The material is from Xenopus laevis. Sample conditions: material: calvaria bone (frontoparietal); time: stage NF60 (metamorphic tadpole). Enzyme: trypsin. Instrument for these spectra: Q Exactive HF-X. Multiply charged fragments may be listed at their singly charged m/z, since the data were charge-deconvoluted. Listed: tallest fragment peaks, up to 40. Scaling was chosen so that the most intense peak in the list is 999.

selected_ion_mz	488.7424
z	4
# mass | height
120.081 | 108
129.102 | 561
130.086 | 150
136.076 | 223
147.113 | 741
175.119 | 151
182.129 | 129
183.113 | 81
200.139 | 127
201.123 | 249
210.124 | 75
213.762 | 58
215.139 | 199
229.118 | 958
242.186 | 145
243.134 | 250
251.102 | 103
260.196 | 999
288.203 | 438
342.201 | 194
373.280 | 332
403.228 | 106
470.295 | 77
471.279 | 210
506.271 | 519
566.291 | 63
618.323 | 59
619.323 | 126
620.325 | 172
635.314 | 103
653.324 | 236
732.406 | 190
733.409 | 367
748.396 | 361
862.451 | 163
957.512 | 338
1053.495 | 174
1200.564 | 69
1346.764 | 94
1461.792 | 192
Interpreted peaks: 120.081 (imm F) | 136.076 (imm Y) | 175.119 (y1) | 242.186 (b2) | 288.203 (y2) | 403.228 (y3) | 566.291 (y4) | 635.314 (y5-H2O) | 653.324 (y5) | 1053.495 (b10) | 1200.564 (b11)
Peptide matches:
- IKTEN(+0.98)GGTHNFVSYDIR	moderate
- IKTENGGTHN(+0.98)FVSYDIR	very low
These differ only in where the modification sits.
Taxon: Xenopus laevis